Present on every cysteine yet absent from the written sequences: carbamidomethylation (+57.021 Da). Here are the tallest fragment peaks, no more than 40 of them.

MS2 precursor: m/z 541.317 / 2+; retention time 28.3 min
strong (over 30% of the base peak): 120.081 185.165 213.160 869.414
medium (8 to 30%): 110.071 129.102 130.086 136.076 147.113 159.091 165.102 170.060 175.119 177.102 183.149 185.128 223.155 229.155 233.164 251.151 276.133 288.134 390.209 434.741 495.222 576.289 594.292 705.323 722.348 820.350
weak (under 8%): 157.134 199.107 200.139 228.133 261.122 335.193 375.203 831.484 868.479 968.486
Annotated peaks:
y1	147.113
y7	831.484
b2	251.151
y1-H2O	129.102
y1-NH3	130.086
a2	223.155
imm H	110.071
Interpretation: HIELILSEK, probability 35%

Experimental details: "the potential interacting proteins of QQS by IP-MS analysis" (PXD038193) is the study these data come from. Sample from Arabidopsis thaliana. Anthers at flower stages 12-15 were collected; proteins were immunoprecipitated via the FLAG or GFP tag and analysed by LC-MS/MS on an LTQ instrument. Conditions of this sample: material: anthers; time: flower stage 12-15; genotype: QQS overexpression (35S:QQS-GFP); extract: anti-GFP immunoprecipitation. Peptides were generated by digestion with trypsin. The fragmentation method was HCD, and the measurements were made on LTQ.